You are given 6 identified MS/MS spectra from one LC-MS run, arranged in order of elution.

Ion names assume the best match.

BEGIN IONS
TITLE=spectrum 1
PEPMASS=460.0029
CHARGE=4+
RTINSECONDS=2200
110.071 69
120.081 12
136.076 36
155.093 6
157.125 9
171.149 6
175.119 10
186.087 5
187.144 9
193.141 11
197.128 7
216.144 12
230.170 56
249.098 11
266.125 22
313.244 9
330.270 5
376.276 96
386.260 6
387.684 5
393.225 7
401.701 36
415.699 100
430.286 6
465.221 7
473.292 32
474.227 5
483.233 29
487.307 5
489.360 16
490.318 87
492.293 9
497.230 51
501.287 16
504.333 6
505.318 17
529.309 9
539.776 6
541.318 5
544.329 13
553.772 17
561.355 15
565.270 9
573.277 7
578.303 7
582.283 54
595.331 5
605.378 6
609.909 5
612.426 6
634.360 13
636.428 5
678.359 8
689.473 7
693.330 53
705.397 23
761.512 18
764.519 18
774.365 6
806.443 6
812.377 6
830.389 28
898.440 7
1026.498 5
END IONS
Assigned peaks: y_1 +K(+229.16) at 376.276, y_2 +N at 490.318, y_3 +A at 561.355, b_2 +HQ at 266.125, b_4 +AQ at 465.221, b_5 +I at 578.303, b_6 +D at 693.330, b_7 +H at 830.389, b_7^2+ at 415.699, b_8^2+ +Y at 497.230, b_9^2+ +L at 553.772, b_10^2+ +G at 582.283, y_2-17 at 473.292, y_3-17 at 544.329, b_2-17 at 249.098, b_7-18 at 812.377, b_10-18^2+ at 573.277, int(AN) at 186.087, imm. H at 110.071, imm. Y at 136.076, intact tag at 230.170
Proposed sequence: HQAQIDHYLGLANK(+229.16) [confident]
Molecular formula: C79[13C]4H130N23[15N]O23; Error: -1.1 ppm; Bond coverage: 11 of 13; Source protein: Reticulon (RTN4, A0ABI7VS56); Position in protein: 1156-1169; Order not fixed by the main ion series: H1-Q2, A3-Q4

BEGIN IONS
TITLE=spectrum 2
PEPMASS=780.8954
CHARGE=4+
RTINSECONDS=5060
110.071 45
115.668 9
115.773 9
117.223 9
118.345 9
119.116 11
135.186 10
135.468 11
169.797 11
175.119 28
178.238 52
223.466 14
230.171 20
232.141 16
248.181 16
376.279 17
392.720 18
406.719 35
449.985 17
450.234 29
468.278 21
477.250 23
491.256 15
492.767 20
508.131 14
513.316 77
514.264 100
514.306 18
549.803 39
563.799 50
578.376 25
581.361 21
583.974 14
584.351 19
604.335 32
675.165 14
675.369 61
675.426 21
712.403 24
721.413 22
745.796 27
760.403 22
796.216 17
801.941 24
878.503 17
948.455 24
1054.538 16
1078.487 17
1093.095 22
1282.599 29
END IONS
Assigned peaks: y_1 +R at 175.119, y_2 +G at 232.141, y_5 +PAI at 513.316, y_6 +A at 584.351, y_7 +H at 721.413, b_3 +(+229.16)-TC(+57.02)L at 604.335, b_4 +A at 675.369, b_5^2+ +H at 406.719, b_6^2+ +S at 450.234, b_8^2+ +AG at 514.264, b_9^2+ +V at 563.799, imm. H at 110.071, intact tag at 230.171
Proposed sequence: (+229.16)-TC(+57.02)LAHSAGVVPTSQSLADMQDHAPAIGR at M+1 [probable]
Molecular formula: C128[13C]4H216N39[15N]O43S2; Bond coverage: 11 of 27; Source protein: Ecm29 proteasome adaptor and scaffold (ECPAS, A0ABI7WG39); Position in protein: 601-628; Order not fixed by the main ion series: T1-L3, A7-G8, V10-D21, P24-I26

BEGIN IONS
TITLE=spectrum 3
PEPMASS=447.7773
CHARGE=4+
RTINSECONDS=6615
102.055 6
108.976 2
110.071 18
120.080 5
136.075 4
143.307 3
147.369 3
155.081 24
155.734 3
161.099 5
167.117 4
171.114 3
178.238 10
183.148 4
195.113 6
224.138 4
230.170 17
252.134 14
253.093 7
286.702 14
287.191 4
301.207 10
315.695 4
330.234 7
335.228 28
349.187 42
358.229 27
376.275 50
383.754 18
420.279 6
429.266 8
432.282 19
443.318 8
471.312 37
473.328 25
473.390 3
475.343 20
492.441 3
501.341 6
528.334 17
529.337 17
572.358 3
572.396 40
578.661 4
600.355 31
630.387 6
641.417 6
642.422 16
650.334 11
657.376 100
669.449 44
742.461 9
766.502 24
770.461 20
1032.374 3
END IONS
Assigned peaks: y_1 +K(+229.16) at 376.275, y_2 +V at 475.343, y_3 +P at 572.396, y_3^2+ at 286.702, y_4 +P at 669.449, y_4^2+ at 335.228, y_5 +P at 766.502, y_5^2+ at 383.754, y_6^2+ +P at 432.282, b_1 +(+229.16)-G at 287.191, b_2 +A at 358.229, b_3 +L at 471.312, b_4 +E at 600.355, b_5 +G at 657.376, b_6 +L at 770.461, a_2 at 330.234, a_3 at 443.318, a_4 at 572.358, a_6 at 742.461, int(PG) at 155.081, int(PP-28) at 167.117, int(GL) at 171.114, int(PP) at 195.113, int(PGP) at 252.134, int(PGPP) at 349.187, imm. E at 102.055, intact tag at 230.170
Proposed sequence: (+229.16)-GALEGLPGPPPPVK(+229.16) at M+1 [confident]
Molecular formula: C78[13C]8H141N17[15N]2O21; Bond coverage: 12 of 13; Source protein: Xaa-Arg dipeptidase (PM20D2, A0ABI7XM68); Position in protein: 139-152; Order not fixed by the main ion series: P7-G8

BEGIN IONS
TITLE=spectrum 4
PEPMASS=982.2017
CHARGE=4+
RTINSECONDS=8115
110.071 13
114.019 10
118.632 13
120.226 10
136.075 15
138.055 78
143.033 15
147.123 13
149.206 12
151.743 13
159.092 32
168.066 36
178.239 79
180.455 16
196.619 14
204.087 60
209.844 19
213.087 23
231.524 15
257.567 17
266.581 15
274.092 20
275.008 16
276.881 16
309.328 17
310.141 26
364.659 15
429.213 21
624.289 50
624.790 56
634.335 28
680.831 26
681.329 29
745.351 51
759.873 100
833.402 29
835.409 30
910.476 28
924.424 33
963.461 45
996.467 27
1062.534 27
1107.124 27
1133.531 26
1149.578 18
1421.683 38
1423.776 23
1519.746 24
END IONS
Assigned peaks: y_5 at 634.335, y_7 +NS at 835.409, y_8 +Q at 963.461, y_9 +V at 1062.534, y_12 +PDF at 1421.683, y_13^2+ +P at 759.873, b_5 at 833.402, b_6 +Y at 996.467, b_7 +H at 1133.531, b_8^2+ +N at 624.289, b_9^2+ +L at 680.831, b_10^2+ +E at 745.351, b_13^2+ +TQE at 924.424, int(PD) at 213.087, int(PPD) at 310.141, imm. H at 110.071, imm. Y at 136.075, imm. W at 159.092, b_8^2+ 13C at 624.790, b_9^2+ 13C at 681.329
Proposed sequence: (+229.16)-GGYYYYHNLETQEGGWEEPPDFVQNSMQLSR at M+2 [probable]
Molecular formula: C173[13C]4H248N43[15N]O56S; Bond coverage: 13 of 30; Source protein: IQ motif containing GTPase activating protein 1 (IQGAP1, A0ABI7Y4J9); Position in protein: 692-722; Order not fixed by the main ion series: G1-Y5, T11-E13, G14-E18, P20-F22, N25-S26, M27-R31

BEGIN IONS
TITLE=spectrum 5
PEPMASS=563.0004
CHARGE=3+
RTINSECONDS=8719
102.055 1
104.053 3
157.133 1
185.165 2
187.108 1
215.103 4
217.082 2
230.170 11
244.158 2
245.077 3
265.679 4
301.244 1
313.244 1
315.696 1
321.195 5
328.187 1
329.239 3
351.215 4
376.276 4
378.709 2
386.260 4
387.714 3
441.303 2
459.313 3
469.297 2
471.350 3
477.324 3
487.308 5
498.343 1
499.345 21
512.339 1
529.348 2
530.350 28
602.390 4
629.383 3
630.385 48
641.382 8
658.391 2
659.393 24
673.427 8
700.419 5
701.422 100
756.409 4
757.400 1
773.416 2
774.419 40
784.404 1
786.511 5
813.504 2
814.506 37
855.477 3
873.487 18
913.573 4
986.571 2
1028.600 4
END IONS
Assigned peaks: y_1 +K(+229.16) at 376.276, y_2 +T(-18.01) at 459.313, y_3 +A at 530.350, y_3^2+ at 265.679, y_4 +E at 659.393, y_5 +D at 774.419, y_5^2+ at 387.714, y_6 +V at 873.487, y_7 +I at 986.571, b_1 +(+229.16)-V at 329.239, b_2 +G at 386.260, b_3 +L at 499.345, b_4 +M at 630.385, b_5 +A at 701.422, b_6 +I at 814.506, b_7 +V at 913.573, b_8 +D at 1028.600, y_2-18 at 441.303, y_3-18 at 512.339, y_4-18 at 641.382, y_4-18^2+ at 321.195, y_5-18 at 756.409, y_5-17 at 757.400, y_5-18^2+ at 378.709, y_6-18 at 855.477, a_1 at 301.244, a_3 at 471.350, a_4 at 602.390, a_5 at 673.427, a_6 at 786.511, int(VD-28) at 187.108, int(VD) at 215.103, int(DE-28) at 217.082, int(DE) at 245.077, int(IVD) at 328.187, imm. E at 102.055, imm. M at 104.053, intact tag at 230.170
Proposed sequence: (+229.16)-VGLMAIVDEAT(-18.01)K(+229.16) [probable]
Molecular formula: C70[13C]8H133N15[15N]2O21S; Error: +0.1 ppm; Bond coverage: 11 of 11; Source protein: Apolipoprotein A-I (APOA1, A0ABI7YH13); Position in protein: 300-311; Order not fixed by the main ion series: none

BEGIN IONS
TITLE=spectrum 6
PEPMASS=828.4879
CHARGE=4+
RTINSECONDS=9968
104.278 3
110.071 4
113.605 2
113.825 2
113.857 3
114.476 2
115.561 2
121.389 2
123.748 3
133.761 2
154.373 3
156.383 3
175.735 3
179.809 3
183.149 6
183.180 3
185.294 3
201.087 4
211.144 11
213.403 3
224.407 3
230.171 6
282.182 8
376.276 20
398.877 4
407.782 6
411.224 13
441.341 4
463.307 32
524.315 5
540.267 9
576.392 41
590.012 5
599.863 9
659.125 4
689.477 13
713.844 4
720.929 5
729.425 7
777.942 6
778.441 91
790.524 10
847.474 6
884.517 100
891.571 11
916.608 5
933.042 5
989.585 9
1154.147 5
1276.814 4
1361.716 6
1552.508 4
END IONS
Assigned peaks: y_1 +K(+229.16) at 376.276, y_2 +S at 463.307, y_3 +L at 576.392, y_4 +I at 689.477, y_5 +T at 790.524, y_6 +T at 891.571, b_3^2+ +(+229.16)-QK(+229.16)V at 407.782, b_7^2+ at 599.863, b_9^2+ +LE at 720.929, b_10^2+ +D at 778.441, b_12^2+ +VL at 884.517, b_13^2+ +P at 933.042, b_14^2+ +L at 989.585, b_17^2+ +AEE at 1154.147, int(LP-28) at 183.149, int(AE) at 201.087, int(LP) at 211.144, int(PLA) at 282.182, int(PLAE) at 411.224, int(PLAEE) at 540.267, intact tag at 230.171
Proposed sequence: (+229.16)-QK(+229.16)VPTADLEDVLPLAEEITTILSK(+229.16) [confident]
Molecular formula: C141[13C]12H259N30[15N]3O46; Error: -0.9 ppm; Bond coverage: 14 of 23; Source protein: Vitamin D-binding protein (GC, A0ABI7XRM3); Position in protein: 241-264; Cleavage: one end was not made by the enzyme; Order not fixed by the main ion series: Q1-V3, P4-D7, L8-E9, V11-L12, A15-E17

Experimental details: Species of origin: Felis catus. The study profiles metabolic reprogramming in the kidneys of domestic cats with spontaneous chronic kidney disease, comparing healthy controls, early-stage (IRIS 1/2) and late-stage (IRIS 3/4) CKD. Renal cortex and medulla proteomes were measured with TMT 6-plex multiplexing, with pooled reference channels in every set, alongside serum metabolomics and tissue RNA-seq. Proteolytic enzyme: trypsin. The experiment used Orbitrap Fusion Lumos as its mass spectrometer.